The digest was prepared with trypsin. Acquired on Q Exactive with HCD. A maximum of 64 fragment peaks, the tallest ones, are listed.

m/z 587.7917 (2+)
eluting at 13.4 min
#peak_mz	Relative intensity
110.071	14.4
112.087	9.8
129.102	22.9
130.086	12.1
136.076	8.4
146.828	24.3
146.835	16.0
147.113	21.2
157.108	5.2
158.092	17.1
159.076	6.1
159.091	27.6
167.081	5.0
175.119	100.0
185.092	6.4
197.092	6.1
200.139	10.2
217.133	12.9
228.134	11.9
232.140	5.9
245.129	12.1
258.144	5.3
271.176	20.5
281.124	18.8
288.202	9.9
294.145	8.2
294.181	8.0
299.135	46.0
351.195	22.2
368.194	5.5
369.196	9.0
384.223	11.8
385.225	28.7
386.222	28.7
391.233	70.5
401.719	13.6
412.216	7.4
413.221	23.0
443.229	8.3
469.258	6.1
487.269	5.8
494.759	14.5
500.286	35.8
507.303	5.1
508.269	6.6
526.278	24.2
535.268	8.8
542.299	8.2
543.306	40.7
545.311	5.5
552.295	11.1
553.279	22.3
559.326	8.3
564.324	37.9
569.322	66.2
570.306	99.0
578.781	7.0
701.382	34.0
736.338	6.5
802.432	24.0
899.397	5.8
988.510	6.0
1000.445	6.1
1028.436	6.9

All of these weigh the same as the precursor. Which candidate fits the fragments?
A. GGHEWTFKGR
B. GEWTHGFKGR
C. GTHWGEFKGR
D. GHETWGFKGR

The answer is B.

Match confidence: 99%
Fragment ions: 175.12: y_1 | 232.14: y_2 | 507.30: y_4 | 564.32: y_5 | 701.38: y_6 | 351.20: y_6++ | 802.43: y_7 | 401.72: y_7++ | 988.51: y_8 | 494.76: y_8++ | 157.11: y_1-H2O | 158.09: y_1-NH3 | 159.08: a_2 | 578.78: p-H2O++ | 110.07: H immonium | 112.09: R-NH3 immonium | 159.09: W immonium